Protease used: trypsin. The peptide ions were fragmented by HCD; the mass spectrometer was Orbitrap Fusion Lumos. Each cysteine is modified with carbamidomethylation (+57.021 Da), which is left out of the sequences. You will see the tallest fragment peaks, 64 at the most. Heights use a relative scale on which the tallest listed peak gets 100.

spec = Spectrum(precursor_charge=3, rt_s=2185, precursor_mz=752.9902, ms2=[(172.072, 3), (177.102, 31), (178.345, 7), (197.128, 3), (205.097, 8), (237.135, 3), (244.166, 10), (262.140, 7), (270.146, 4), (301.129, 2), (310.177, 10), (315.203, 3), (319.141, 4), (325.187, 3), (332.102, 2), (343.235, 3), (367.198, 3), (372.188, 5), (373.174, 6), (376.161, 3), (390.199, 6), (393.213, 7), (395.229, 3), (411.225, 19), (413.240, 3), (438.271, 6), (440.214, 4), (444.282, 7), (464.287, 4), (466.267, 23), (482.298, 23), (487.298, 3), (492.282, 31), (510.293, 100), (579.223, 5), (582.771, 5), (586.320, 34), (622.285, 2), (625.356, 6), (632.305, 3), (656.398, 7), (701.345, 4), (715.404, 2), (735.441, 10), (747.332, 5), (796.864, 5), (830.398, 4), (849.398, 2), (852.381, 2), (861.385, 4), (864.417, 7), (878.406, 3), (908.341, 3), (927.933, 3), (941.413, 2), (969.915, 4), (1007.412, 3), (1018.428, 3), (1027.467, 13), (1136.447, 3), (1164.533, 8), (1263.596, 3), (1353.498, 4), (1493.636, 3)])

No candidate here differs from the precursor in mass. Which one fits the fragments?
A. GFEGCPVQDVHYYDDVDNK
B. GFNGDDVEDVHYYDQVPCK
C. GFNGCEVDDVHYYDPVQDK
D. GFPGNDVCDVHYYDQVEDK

Choice C (GFNGCEVDDVHYYDPVQDK).

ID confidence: 99%
Peaks accounted for:
177.102  a2
205.097  b2
262.140  y2
301.129  b3-H2O
319.141  b3
325.187  int(PVQ)
332.102  int(NGC)
372.188  y3-H2O
373.174  y3-NH3
376.161  b4
390.199  y3
440.214  int(DPVQ)
579.223  int(HYYD)
582.771  y9++
586.320  y5
632.305  y10++
701.345  y6
747.332  y12++
796.864  y13++
852.381  y14-H2O++
861.385  y14++
864.417  y7
941.413  y15++
969.915  y16++
1018.428  y17-NH3++
1027.467  y8
1164.533  y9
1263.596  y10